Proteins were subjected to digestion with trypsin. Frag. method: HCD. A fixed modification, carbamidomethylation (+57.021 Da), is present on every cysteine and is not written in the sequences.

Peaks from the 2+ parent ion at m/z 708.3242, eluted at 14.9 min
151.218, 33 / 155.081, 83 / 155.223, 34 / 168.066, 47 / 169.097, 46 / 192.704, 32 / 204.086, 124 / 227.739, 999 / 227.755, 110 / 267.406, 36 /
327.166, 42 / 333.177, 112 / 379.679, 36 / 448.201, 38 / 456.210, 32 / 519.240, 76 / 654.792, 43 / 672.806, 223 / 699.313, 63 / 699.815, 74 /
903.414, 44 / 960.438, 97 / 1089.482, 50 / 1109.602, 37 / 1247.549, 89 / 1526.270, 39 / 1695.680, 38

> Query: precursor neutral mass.
Evaluating 2 × (m/z − 1.00728) gives 1414.634 Da.

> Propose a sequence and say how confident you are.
{"APGTEGQQQAN[+0.9840]GEK": "very strong, 99%"}

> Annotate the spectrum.
* 169.10 = b2
* 327.17 = b4
* 333.18 = y3
* 448.20 = y4
* 456.21 = b5
* 519.24 = y5
* 672.81 = y13(2+)
* 699.31 = precursor-H2O(2+)
* 699.82 = precursor-NH3(2+)
* 903.41 = y8
* 960.44 = y9
* 1089.48 = y10
* 1247.55 = y12

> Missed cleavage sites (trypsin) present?
No missed sites.

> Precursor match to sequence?
The m/z should be 708.3235 in theory, so the error is +1.0 ppm.

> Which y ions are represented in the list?
y3, y4, y5, y8, y9, y10, y12 and y13.